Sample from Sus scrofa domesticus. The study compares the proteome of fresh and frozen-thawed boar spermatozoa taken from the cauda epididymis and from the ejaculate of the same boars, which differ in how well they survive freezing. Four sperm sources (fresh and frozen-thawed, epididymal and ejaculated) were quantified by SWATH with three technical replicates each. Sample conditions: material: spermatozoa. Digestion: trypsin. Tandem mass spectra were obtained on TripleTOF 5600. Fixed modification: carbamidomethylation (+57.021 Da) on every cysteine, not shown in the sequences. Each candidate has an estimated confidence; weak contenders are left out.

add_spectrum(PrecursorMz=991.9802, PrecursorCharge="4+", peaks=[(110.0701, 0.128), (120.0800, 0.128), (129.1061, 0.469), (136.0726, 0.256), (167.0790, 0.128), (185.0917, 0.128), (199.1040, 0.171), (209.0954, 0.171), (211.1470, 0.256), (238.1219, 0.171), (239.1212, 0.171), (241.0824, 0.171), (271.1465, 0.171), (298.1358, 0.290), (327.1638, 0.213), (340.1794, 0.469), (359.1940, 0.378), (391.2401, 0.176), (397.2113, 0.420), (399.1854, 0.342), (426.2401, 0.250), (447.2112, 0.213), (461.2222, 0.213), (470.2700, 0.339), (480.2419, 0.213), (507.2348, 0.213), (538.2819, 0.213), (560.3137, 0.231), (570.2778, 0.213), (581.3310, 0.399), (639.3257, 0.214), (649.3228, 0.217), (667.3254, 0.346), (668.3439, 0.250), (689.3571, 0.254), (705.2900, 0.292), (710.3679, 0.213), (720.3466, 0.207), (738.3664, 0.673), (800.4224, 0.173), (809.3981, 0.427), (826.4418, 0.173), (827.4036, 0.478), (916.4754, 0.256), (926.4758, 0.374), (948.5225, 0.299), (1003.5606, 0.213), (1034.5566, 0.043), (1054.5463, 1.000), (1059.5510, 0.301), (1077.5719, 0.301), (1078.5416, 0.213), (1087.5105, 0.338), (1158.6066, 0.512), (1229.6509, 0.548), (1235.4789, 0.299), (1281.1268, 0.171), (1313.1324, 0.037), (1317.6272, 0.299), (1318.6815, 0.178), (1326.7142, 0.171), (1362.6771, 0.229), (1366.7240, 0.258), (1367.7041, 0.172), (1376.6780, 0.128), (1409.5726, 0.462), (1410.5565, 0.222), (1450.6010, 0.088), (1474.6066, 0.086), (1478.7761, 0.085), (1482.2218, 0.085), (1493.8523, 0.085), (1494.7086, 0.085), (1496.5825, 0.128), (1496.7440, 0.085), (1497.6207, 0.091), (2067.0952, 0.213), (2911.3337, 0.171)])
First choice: TPAEVLSEVQPPLTEEAPIEIQPSPDEEAHGDEAPDK
Probability: 60%
Ion assignments:
359.1940  y3
1409.5726  y13
705.2900  y13++
1496.5825  y14
1087.5105  y20++
2911.3337  y27
199.1040  b2
399.1854  b4
827.4036  b8
926.4758  b9
1054.5463  b10
480.2419  b5-H2O
809.3981  b8-H2O
298.1358  int. PAE
538.2819  int. PPLTE
570.2778  int. PLTEE
667.3254  int. PPLTEE
110.0701  H immonium